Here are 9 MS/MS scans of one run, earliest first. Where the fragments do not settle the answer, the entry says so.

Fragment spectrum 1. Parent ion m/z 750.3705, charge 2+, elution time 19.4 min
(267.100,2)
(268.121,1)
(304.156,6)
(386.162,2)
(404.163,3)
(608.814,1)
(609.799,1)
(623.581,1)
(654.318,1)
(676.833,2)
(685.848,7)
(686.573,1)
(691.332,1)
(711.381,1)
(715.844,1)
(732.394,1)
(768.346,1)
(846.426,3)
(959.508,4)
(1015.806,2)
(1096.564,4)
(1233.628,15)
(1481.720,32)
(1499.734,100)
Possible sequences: {"EHHHLNSLIDRE": "secure, 99%"}
Formula: C63H98N22O21 | Monoisotopic mass: 1498.7277 Da | Cleavages seen: 8 of 11 | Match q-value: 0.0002 | Source protein: Metal-dependent hydrolase (CCNA_01406, A0A0H3C6G1) | Protein's organism: Caulobacter vibrioides
Peak annotations:
(267.100,2) [?]
(268.121,1) [?]
(304.156,6) [y2]
(386.162,2) [b3-H2O]
(404.163,3) [b3]
(608.814,1) [y10-NH3^2+]
(609.799,1) [?]
(623.581,1) [?]
(654.318,1) [b5]
(676.833,2) [b11^2+]
(685.848,7) [y11^2+]
(686.573,1) [?]
(691.332,1) [?]
(711.381,1) [?]
(715.844,1) [?]
(732.394,1) [y6]
(768.346,1) [b6]
(846.426,3) [y7]
(959.508,4) [y8]
(1015.806,2) [?]
(1096.564,4) [y9]
(1233.628,15) [y10]
(1481.720,32) [?]
(1499.734,100) [?]

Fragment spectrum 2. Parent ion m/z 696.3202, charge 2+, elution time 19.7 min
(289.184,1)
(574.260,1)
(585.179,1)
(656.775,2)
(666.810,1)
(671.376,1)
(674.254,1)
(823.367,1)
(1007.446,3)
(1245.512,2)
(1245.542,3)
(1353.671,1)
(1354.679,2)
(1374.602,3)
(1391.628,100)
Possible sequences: {"NNGVSPNPDAVAAK plus a potassium ion in place of a proton (+37.956 Da), site not determined": "uncertain, 40%"}
Peak annotations:
(289.184,1) [y3]
(574.260,1) [?]
(585.179,1) [?]
(656.775,2) [?]
(666.810,1) [?]
(671.376,1) [?]
(674.254,1) [?]
(823.367,1) [y8]
(1007.446,3) [y10]
(1245.512,2) [b13]
(1245.542,3) [?]
(1353.671,1) [?]
(1354.679,2) [?]
(1374.602,3) [?]
(1391.628,100) [precursor]

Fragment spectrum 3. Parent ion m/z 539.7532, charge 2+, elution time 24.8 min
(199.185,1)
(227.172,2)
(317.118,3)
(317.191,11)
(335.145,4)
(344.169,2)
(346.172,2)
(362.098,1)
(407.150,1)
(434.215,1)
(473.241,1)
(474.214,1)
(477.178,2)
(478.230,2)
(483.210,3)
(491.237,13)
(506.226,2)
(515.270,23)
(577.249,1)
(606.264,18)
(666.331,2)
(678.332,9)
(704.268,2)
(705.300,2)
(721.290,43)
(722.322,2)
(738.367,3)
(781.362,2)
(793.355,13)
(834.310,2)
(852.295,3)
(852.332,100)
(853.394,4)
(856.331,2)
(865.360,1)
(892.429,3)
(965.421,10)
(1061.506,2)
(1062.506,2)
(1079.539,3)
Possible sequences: {"LIMDDGVC[Carbamidomethyl]R": "secure, 99%"}
Formula: C43H75N13O15S2 | Monoisotopic mass: 1077.4947 Da | Cleavages seen: 7 of 8 | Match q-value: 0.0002 | Source protein: Succinate dehydrogenase flavoprotein subunit (CCNA_03642, A0A0H3CCQ9) | Protein's organism: Caulobacter vibrioides
Peak annotations:
(199.185,1) [?]
(227.172,2) [b2]
(317.118,3) [?]
(317.191,11) [?]
(335.145,4) [y2]
(344.169,2) [?]
(346.172,2) [?]
(362.098,1) [int(MDD)]
(407.150,1) [?]
(434.215,1) [y3]
(473.241,1) [b4]
(474.214,1) [y4-NH3]
(477.178,2) [?]
(478.230,2) [?]
(483.210,3) [y8^2+]
(491.237,13) [y4]
(506.226,2) [?]
(515.270,23) [?]
(577.249,1) [?]
(606.264,18) [y5]
(666.331,2) [?]
(678.332,9) [?]
(704.268,2) [y6-NH3]
(705.300,2) [?]
(721.290,43) [y6]
(722.322,2) [?]
(738.367,3) [?]
(781.362,2) [?]
(793.355,13) [?]
(834.310,2) [?]
(852.295,3) [?]
(852.332,100) [y7]
(853.394,4) [?]
(856.331,2) [?]
(865.360,1) [?]
(892.429,3) [?]
(965.421,10) [y8]
(1061.506,2) [?]
(1062.506,2) [?]
(1079.539,3) [?]

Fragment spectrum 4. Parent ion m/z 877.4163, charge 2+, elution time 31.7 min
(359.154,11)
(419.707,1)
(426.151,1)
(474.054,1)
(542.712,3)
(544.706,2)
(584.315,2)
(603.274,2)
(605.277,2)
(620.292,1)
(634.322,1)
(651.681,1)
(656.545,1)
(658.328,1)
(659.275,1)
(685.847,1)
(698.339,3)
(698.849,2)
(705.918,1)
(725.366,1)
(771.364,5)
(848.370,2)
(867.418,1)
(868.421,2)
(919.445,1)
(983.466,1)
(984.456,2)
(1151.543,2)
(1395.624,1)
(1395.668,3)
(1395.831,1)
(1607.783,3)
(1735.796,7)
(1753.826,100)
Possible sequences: {"RPATSADHFPAPFPNE": "favoured, 80%"}
Peak annotations:
(359.154,11) [y3]
(419.707,1) [?]
(426.151,1) [?]
(474.054,1) [?]
(542.712,3) [?]
(544.706,2) [?]
(584.315,2) [b6]
(603.274,2) [y5]
(605.277,2) [?]
(620.292,1) [?]
(634.322,1) [?]
(651.681,1) [?]
(656.545,1) [?]
(658.328,1) [?]
(659.275,1) [?]
(685.847,1) [?]
(698.339,3) [b13^2+]
(698.849,2) [?]
(705.918,1) [?]
(725.366,1) [?]
(771.364,5) [y7]
(848.370,2) [?]
(867.418,1) [?]
(868.421,2) [?]
(919.445,1) [?]
(983.466,1) [b9]
(984.456,2) [?]
(1151.543,2) [b11]
(1395.624,1) [?]
(1395.668,3) [b13]
(1395.831,1) [?]
(1607.783,3) [?]
(1735.796,7) [?]
(1753.826,100) [precursor]

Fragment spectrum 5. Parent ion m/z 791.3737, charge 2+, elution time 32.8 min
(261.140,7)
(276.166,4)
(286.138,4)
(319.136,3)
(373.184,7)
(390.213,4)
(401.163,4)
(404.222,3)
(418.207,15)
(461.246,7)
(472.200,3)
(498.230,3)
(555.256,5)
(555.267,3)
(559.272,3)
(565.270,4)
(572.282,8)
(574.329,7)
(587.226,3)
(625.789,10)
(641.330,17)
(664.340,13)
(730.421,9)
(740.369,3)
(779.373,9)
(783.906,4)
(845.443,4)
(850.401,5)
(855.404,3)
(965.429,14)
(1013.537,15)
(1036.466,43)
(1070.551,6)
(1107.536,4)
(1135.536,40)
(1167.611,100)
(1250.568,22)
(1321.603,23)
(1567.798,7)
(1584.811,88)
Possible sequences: {"HLANEVDADAVDALE": "secure, 99%"}
Formula: C66H104N18O27 | Monoisotopic mass: 1580.7318 Da | Cleavages seen: 9 of 14 | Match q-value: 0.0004 | Source protein: Oligoendopeptidase F (CCNA_03422, A0A0H3CEW3) | Protein's organism: Caulobacter vibrioides
Peak annotations:
(261.140,7) [y2]
(276.166,4) [?]
(286.138,4) [int(VDA)]
(319.136,3) [?]
(373.184,7) [?]
(390.213,4) [?]
(401.163,4) [int(VDAD)]
(404.222,3) [?]
(418.207,15) [?]
(461.246,7) [?]
(472.200,3) [?]
(498.230,3) [?]
(555.256,5) [?]
(555.267,3) [?]
(559.272,3) [b11-H2O^2+]
(565.270,4) [b5]
(572.282,8) [?]
(574.329,7) [?]
(587.226,3) [?]
(625.789,10) [b12^2+]
(641.330,17) [?]
(664.340,13) [b6]
(730.421,9) [?]
(740.369,3) [?]
(779.373,9) [b7]
(783.906,4) [?]
(845.443,4) [?]
(850.401,5) [b8]
(855.404,3) [?]
(965.429,14) [b9]
(1013.537,15) [?]
(1036.466,43) [b10]
(1070.551,6) [?]
(1107.536,4) [a11]
(1135.536,40) [b11]
(1167.611,100) [?]
(1250.568,22) [b12]
(1321.603,23) [b13]
(1567.798,7) [?]
(1584.811,88) [?]

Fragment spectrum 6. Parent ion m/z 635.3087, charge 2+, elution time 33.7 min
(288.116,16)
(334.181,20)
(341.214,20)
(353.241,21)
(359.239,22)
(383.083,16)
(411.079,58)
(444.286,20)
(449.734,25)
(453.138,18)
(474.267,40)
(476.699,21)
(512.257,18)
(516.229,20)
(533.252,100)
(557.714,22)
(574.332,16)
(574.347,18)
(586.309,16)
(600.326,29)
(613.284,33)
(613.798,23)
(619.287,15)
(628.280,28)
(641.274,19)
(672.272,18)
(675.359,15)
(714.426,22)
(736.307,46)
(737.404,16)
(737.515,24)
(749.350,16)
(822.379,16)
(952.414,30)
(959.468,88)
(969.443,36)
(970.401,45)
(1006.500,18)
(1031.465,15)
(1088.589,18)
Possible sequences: {"FYDGDVVDIAR": "uncertain, 60%"}
Peak annotations:
(288.116,16) [?]
(334.181,20) [?]
(341.214,20) [?]
(353.241,21) [?]
(359.239,22) [y3]
(383.083,16) [?]
(411.079,58) [?]
(444.286,20) [?]
(449.734,25) [?]
(453.138,18) [?]
(474.267,40) [y4]
(476.699,21) [?]
(512.257,18) [?]
(516.229,20) [?]
(533.252,100) [?]
(557.714,22) [?]
(574.332,16) [?]
(574.347,18) [?]
(586.309,16) [?]
(600.326,29) [?]
(613.284,33) [?]
(613.798,23) [?]
(619.287,15) [?]
(628.280,28) [?]
(641.274,19) [?]
(672.272,18) [?]
(675.359,15) [?]
(714.426,22) [?]
(736.307,46) [?]
(737.404,16) [?]
(737.515,24) [?]
(749.350,16) [?]
(822.379,16) [?]
(952.414,30) [?]
(959.468,88) [y9]
(969.443,36) [?]
(970.401,45) [?]
(1006.500,18) [?]
(1031.465,15) [?]
(1088.589,18) [?]

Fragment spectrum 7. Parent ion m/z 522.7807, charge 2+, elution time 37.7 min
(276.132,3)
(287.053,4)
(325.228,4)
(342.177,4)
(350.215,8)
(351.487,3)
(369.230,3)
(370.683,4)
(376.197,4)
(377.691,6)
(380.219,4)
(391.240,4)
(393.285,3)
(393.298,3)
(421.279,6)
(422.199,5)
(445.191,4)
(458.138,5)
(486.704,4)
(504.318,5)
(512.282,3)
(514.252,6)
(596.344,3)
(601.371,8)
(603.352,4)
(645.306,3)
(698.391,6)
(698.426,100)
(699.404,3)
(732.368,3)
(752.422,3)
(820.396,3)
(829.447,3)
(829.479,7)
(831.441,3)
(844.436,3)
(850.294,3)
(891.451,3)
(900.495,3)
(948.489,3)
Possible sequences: {"GSAMPPLLMK": "secure, 99%"}
Formula: C46H81N11O12S2 | Monoisotopic mass: 1043.5508 Da | Cleavages seen: 6 of 9 | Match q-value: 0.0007 | Source protein: glutathione transferase (CCNA_02936, A0A0H3CAC6) | Protein's organism: Caulobacter vibrioides
Peak annotations:
(276.132,3) [?]
(287.053,4) [?]
(325.228,4) [?]
(342.177,4) [?]
(350.215,8) [?]
(351.487,3) [?]
(369.230,3) [?]
(370.683,4) [?]
(376.197,4) [?]
(377.691,6) [?]
(380.219,4) [?]
(391.240,4) [y3]
(393.285,3) [?]
(393.298,3) [?]
(421.279,6) [int(PPLL)]
(422.199,5) [?]
(445.191,4) [?]
(458.138,5) [?]
(486.704,4) [?]
(504.318,5) [y4]
(512.282,3) [?]
(514.252,6) [?]
(596.344,3) [?]
(601.371,8) [y5]
(603.352,4) [?]
(645.306,3) [?]
(698.391,6) [?]
(698.426,100) [y6]
(699.404,3) [?]
(732.368,3) [?]
(752.422,3) [?]
(820.396,3) [?]
(829.447,3) [?]
(829.479,7) [y7]
(831.441,3) [?]
(844.436,3) [?]
(850.294,3) [?]
(891.451,3) [?]
(900.495,3) [y8]
(948.489,3) [?]

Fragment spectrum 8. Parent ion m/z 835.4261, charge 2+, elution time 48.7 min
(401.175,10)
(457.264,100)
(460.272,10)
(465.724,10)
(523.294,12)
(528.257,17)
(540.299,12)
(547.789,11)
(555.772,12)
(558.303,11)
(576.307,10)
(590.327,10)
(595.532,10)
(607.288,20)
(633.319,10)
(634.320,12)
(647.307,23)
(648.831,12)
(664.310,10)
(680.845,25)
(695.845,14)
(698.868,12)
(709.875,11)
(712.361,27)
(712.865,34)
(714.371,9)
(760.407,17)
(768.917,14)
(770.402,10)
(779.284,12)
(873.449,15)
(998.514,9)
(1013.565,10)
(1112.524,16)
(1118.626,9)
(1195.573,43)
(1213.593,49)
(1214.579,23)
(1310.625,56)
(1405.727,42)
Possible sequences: {"SNSIHPTFIDTPILD": "uncertain, 45%"}
Peak annotations:
(401.175,10) [?]
(457.264,100) [y4]
(460.272,10) [?]
(465.724,10) [?]
(523.294,12) [?]
(528.257,17) [?]
(540.299,12) [y5-H2O]
(547.789,11) [?]
(555.772,12) [?]
(558.303,11) [y5]
(576.307,10) [?]
(590.327,10) [?]
(595.532,10) [?]
(607.288,20) [b11^2+]
(633.319,10) [?]
(634.320,12) [?]
(647.307,23) [b12-NH3^2+]
(648.831,12) [?]
(664.310,10) [?]
(680.845,25) [?]
(695.845,14) [?]
(698.868,12) [?]
(709.875,11) [?]
(712.361,27) [b13^2+]
(712.865,34) [b13^2+ iso1]
(714.371,9) [?]
(760.407,17) [b14-NH3^2+]
(768.917,14) [b14^2+]
(770.402,10) [?]
(779.284,12) [?]
(873.449,15) [?]
(998.514,9) [?]
(1013.565,10) [?]
(1112.524,16) [b10]
(1118.626,9) [?]
(1195.573,43) [b11-H2O]
(1213.593,49) [b11]
(1214.579,23) [?]
(1310.625,56) [b12]
(1405.727,42) [b13-H2O]

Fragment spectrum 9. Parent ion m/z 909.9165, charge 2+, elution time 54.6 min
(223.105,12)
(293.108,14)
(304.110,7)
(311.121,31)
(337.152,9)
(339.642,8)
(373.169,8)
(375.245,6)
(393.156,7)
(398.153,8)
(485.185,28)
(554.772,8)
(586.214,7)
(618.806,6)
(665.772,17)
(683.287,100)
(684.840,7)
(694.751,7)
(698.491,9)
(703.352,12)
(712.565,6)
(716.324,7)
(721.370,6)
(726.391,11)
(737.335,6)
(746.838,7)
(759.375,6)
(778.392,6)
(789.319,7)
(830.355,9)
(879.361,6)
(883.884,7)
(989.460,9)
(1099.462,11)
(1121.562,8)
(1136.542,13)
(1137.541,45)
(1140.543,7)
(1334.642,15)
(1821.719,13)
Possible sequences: {"ILFMNTGPDFPTSSYE": "probable, 90%"}
Formula: C83H119N17O27S | Monoisotopic mass: 1817.8182 Da | Cleavages seen: 6 of 15 | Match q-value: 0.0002 | Source protein: TonB-dependent outer membrane receptor ChvT (chvT, A0A0H3CCA6) | Protein's organism: Caulobacter vibrioides
Peak annotations:
(223.105,12) [?]
(293.108,14) [y2-H2O]
(304.110,7) [?]
(311.121,31) [y2]
(337.152,9) [?]
(339.642,8) [?]
(373.169,8) [int(PTSS)]
(375.245,6) [?]
(393.156,7) [int(FMN)]
(398.153,8) [y3]
(485.185,28) [y4]
(554.772,8) [?]
(586.214,7) [?]
(618.806,6) [?]
(665.772,17) [?]
(683.287,100) [y6]
(684.840,7) [?]
(694.751,7) [?]
(698.491,9) [?]
(703.352,12) [b6-NH3]
(712.565,6) [?]
(716.324,7) [?]
(721.370,6) [?]
(726.391,11) [?]
(737.335,6) [?]
(746.838,7) [?]
(759.375,6) [b7-H2O]
(778.392,6) [?]
(789.319,7) [?]
(830.355,9) [y7]
(879.361,6) [?]
(883.884,7) [?]
(989.460,9) [b9]
(1099.462,11) [y10]
(1121.562,8) [?]
(1136.542,13) [b10]
(1137.541,45) [?]
(1140.543,7) [?]
(1334.642,15) [b12]
(1821.719,13) [?]

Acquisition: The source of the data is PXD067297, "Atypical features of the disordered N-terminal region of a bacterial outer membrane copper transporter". The specimen is from Caulobacter vibrioides NA1000. Sample details: strain: NA1000; medium: PYE. Protein digestion was performed with trypsin. Note that the instrument was timsTOF Pro.